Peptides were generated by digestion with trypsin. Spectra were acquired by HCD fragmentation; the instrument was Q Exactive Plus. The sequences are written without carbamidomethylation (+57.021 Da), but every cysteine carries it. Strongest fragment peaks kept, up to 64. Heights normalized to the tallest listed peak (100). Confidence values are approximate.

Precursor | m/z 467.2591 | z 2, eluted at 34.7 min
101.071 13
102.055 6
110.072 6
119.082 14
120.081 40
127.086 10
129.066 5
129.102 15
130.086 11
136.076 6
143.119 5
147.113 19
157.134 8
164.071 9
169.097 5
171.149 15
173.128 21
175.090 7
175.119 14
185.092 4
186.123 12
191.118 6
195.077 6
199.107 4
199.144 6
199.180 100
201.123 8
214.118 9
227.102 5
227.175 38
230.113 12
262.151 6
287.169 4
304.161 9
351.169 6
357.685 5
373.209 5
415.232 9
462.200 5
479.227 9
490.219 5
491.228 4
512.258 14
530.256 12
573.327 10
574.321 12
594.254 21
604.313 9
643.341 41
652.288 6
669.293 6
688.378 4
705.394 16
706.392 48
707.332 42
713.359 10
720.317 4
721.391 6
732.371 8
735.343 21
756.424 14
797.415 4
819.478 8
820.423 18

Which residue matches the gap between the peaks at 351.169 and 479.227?
Observed 128.058, residue mass 128.059, matched to glutamine (Q).

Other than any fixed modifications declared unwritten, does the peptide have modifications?
Yes, it has oxidation on M7.

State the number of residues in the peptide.
Peptide length = 8 residues.

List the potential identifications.
ILIDQGM[Oxidation]K (prob. 0.99)

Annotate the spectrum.
199.180 (a2), 707.332 (y6), 643.341 (y6-CH4SO), 227.175 (b2), 594.254 (y5), 147.113 (y1), 820.423 (y7), 129.102 (y1-H2O), 756.424 (y7-CH4SO), 101.071 (imm Q), 530.256 (y5-CH4SO), 130.086 (y1-NH3), 479.227 (y4), 415.232 (y4-CH4SO), 351.169 (y3), 462.200 (y4-NH3), 287.169 (y3-CH4SO)

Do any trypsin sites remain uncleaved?
Zero missed sites.

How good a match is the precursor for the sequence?
We calculate m/z 467.2573, so the error is +3.8 ppm.